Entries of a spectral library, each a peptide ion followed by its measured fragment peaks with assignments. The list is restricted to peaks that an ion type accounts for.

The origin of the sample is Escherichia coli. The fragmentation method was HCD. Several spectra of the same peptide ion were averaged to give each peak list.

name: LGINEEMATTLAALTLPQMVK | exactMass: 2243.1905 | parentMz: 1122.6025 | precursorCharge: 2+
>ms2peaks
171.113:0.08 "b2"
339.203:0.07 "int. LPQ"
373.135:0.16 "int. NEE"
377.223:0.10 "y3"
414.198:0.07 "int. GINE"
456.229:0.14 "int. PQMV"
602.334:1.00 "y5"
639.302:0.08 "b6-17"
715.418:0.16 "y6"
816.471:0.17 "y7"
929.555:0.14 "y8"
941.443:0.06 "b9-18"
1000.590:0.22 "y9"
1071.629:0.23 "y10"
1184.708:0.11 "y11"
1285.746:0.13 "y12"
1386.804:0.16 "y13"
1457.836:0.14 "y14"
1588.874:0.08 "y15"
Match confidence: confident

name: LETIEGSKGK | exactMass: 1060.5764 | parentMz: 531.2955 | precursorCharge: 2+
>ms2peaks
74.061:0.09 "immonium T"
84.045:0.10 "immonium E-18"
84.081:0.37 "immonium K-17"
86.097:1.00 "immonium L/I"
102.055:0.18 "immonium E"
129.102:0.88 "y1-18"
130.086:0.20 "y1-17"
147.113:0.39 "y1"
186.123:0.12 "y2-18"
204.134:0.21 "y2"
215.139:0.56 "a2"
216.137:0.04 "int. SK"
243.133:0.45 "b2"
326.170:0.11 "b3-18"
332.229:0.04 "y3"
419.260:0.03 "y4"
476.282:0.20 "y5"
587.312:0.05 "y6-18"
605.324:0.35 "y6"
718.407:0.14 "y7"
819.458:0.47 "y8"
948.494:0.05 "y9"
Match confidence: confident

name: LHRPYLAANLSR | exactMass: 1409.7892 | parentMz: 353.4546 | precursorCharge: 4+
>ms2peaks
110.072:0.10 "immonium H"
112.088:0.04 "immonium R-17"
115.088:0.05 "int. AA-28"
136.077:0.04 "immonium Y"
143.083:0.03 "int. AA"
158.094:0.11 "y1-17"
175.120:0.36 "y1"
186.089:0.04 "int. AN"
188.123:0.05 "y3(2+)"
233.130:0.03 "int. PY-28"
244.142:0.03 "y2-18"
245.126:0.09 "y2-17"
251.152:0.09 "b2"
261.125:0.03 "int. PY"
262.153:1.00 "y2"
334.190:0.30 "b5(2+)"
375.238:0.20 "y3"
390.732:0.43 "b6(2+)"
407.254:0.06 "b3"
426.251:0.63 "b7(2+)"
461.770:0.16 "b8(2+)"
472.255:0.28 "y4-17"
489.280:0.06 "y4"
518.792:0.06 "b9(2+)"
543.292:0.10 "y5-17"
639.375:0.04 "a5"
667.371:0.19 "b5"
752.461:0.04 "a6"
780.456:0.17 "b6"
823.498:0.04 "a7"
851.494:0.14 "b7"
894.537:0.04 "a8"
922.530:0.09 "b8"
Match confidence: confident

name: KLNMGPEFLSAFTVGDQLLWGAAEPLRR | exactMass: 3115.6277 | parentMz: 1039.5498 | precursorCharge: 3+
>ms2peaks
218.096:0.04 "int. NM-28"
224.176:0.07 "b2-18"
228.135:0.08 "int. LN"
242.186:0.10 "b2"
246.091:0.10 "int. NM"
271.182:0.10 "y4(2+)"
303.112:0.05 "int. NMG"
338.219:0.07 "b3-18"
339.203:0.16 "b3-17"
356.230:0.12 "b3"
374.171:0.07 "int. PEF"
459.275:0.06 "a4"
470.244:0.09 "b4-17"
487.270:0.18 "b4"
516.293:0.05 "a5"
527.267:0.08 "b5-17"
528.289:0.06 "y9(2+)"
541.358:0.14 "y4"
544.292:0.17 "b5"
696.895:0.06 "y12-17(2+)"
705.405:0.41 "y12(2+)"
770.388:0.06 "b7"
791.429:0.06 "y14(2+)"
852.470:0.10 "y8-17"
891.487:0.07 "y16(2+)"
917.456:0.06 "b8"
965.022:0.10 "y17(2+)"
1000.540:0.12 "y18(2+)"
1030.542:0.09 "b9"
1033.554:0.10 "precursor-18(3+)"
1033.881:0.30 "precursor-17(3+)"
1044.057:0.33 "y19(2+)"
1055.573:0.05 "y9"
1100.599:0.27 "y20(2+)"
1151.631:0.05 "y10-17"
1174.134:0.23 "y21(2+)"
1238.656:0.07 "y22(2+)"
1278.672:0.05 "y23-17(2+)"
1287.189:0.72 "y23(2+)"
1306.685:0.05 "y24-18(2+)"
1315.697:1.00 "y24(2+)"
1381.215:0.35 "y25(2+)"
1409.803:0.16 "y12"
1429.724:0.07 "y26-17(2+)"
1438.231:0.45 "y26(2+)"
1494.780:0.23 "y27(2+)"
1564.822:0.05 "y14-17"
Match confidence: confident

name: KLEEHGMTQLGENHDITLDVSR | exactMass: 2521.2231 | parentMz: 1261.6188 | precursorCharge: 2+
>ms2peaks
175.119:0.41 "y1"
262.150:0.11 "y2"
361.219:0.80 "y3"
637.327:0.40 "b5"
690.375:0.25 "y6"
734.876:0.92 "y13(2+)"
803.457:0.66 "y7"
825.393:0.21 "b7"
918.491:0.16 "y8"
1253.112:0.89 "precursor-17(2+)"
1355.656:0.35 "y12"
1468.744:1.00 "y13"
Match confidence: confident

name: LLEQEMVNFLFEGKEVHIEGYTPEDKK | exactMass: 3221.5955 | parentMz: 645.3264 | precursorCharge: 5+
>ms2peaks
227.177:0.75 "b2"
234.125:0.35 "int. NF-28"
244.131:0.23 "int. DK"
262.120:0.26 "int. NF"
275.209:0.71 "y2"
308.670:0.36 "y5(2+)"
342.132:0.31 "int. PED"
356.221:0.17 "b3"
375.204:0.26 "int. NFL"
390.238:0.20 "y3"
470.227:0.24 "int. PEDK"
613.323:0.48 "b5"
616.333:1.00 "y5"
669.338:0.43 "y17(3+)"
707.032:0.28 "y18(3+)"
707.368:0.40 "y18(3+)+i"
717.384:0.23 "y6"
744.363:0.33 "b6"
756.055:0.27 "y19(3+)"
772.891:0.17 "y13(2+)"
794.070:0.55 "y20(3+)"
827.094:0.32 "y21(3+)"
827.424:0.60 "y21(3+)+i"
865.445:0.47 "y15(2+)"
929.968:0.34 "y16(2+)"
937.461:0.45 "y8"
957.474:0.19 "b8"
1003.503:0.74 "y17(2+)"
1060.043:0.32 "y18(2+)"
1066.513:0.56 "y9"
1104.556:0.17 "b9"
1179.597:0.26 "y10"
Match confidence: confident